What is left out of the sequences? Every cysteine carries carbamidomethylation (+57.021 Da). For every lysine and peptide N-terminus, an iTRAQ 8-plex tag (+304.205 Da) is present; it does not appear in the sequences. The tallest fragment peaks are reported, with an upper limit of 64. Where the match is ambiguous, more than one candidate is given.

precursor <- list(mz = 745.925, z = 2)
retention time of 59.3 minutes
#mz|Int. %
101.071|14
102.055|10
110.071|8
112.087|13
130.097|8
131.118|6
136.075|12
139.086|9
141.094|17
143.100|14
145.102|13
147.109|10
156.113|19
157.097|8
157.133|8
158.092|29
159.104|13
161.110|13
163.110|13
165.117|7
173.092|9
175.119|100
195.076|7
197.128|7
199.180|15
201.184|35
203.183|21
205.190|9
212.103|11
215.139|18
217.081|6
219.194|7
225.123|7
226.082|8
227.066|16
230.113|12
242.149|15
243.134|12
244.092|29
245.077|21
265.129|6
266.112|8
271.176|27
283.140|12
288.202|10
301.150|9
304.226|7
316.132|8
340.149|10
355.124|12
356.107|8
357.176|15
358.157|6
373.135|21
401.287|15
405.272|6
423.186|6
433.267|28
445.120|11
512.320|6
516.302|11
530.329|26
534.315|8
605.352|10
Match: QTALQDELLR
How sure: 0.99
Bonds covered: 7 of 9
Precursor neutral mass: 1489.835 Da
Order not shown by the fragments: L4-D6
Ions assigned: y1 (175.119), y2 (288.202), y3 (401.287), y4 (530.329), b1 (433.267), b2 (534.315), b3 (605.352), y1-NH3 (158.092), y2-NH3 (271.176), y4-H2O (512.320), b2-H2O (516.302), a1 (405.272), int. DEL-H2O (340.149), int. QDE-H2O (355.124), int. LQD (357.176), int. DEL (358.157), int. QDE (373.135), Imm-Q (101.071), Imm-E (102.055), Imm-R-NH3 (112.087)

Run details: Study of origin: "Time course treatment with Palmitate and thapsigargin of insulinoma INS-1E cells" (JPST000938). The sample was sourced from Rattus rattus. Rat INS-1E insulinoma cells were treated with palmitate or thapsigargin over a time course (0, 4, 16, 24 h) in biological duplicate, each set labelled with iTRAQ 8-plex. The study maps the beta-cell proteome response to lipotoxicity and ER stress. The digesting enzyme was trypsin. Note that the data were acquired on LTQ Orbitrap Velos with HCD fragmentation.